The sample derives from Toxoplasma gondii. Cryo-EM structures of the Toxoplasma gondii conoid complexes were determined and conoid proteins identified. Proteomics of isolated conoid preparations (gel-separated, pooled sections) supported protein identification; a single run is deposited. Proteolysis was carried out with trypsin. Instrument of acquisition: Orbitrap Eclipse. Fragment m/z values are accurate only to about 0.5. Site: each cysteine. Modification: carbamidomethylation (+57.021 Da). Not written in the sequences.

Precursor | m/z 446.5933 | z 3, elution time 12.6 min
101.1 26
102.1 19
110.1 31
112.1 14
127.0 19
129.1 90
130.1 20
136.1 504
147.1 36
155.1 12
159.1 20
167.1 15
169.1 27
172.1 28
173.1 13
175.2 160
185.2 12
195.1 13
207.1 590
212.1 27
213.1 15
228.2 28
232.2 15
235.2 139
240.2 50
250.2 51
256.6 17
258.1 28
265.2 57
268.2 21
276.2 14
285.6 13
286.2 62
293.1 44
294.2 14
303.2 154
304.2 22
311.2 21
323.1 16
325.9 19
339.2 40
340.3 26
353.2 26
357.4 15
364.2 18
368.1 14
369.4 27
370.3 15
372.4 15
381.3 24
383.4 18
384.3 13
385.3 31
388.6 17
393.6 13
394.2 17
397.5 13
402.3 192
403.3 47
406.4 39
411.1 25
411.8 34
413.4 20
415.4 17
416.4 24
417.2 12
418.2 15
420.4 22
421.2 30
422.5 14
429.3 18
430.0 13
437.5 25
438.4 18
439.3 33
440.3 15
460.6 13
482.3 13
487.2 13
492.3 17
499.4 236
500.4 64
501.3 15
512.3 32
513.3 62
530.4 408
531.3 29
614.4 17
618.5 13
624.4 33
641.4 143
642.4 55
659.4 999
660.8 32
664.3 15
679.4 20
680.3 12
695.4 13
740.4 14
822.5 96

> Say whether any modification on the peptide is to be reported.
No, there is none to report.

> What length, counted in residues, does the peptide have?
The peptide has 13 residues.

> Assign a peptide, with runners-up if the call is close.
GNTKPNKVPVAGR
Certainty: very likely, 95%

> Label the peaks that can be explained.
[(172.1, "b2"), (175.2, "y1"), (286.2, "y3-NH3"), (303.2, "y3"), (385.3, "y4-NH3"), (402.3, "y4"), (403.3, "y4 iso1"), (420.4, "b8++"), (499.4, "y5"), (500.4, "y5 iso1"), (822.5, "b8-NH3")]

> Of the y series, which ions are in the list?
y1, y3, y4 and y5.

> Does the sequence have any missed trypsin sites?
1 missed: after K7.

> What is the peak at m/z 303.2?
Ion y3 is the peak at m/z 303.2: the last 3 residues (AGR), charge 1+.

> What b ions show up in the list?
b2 and b8.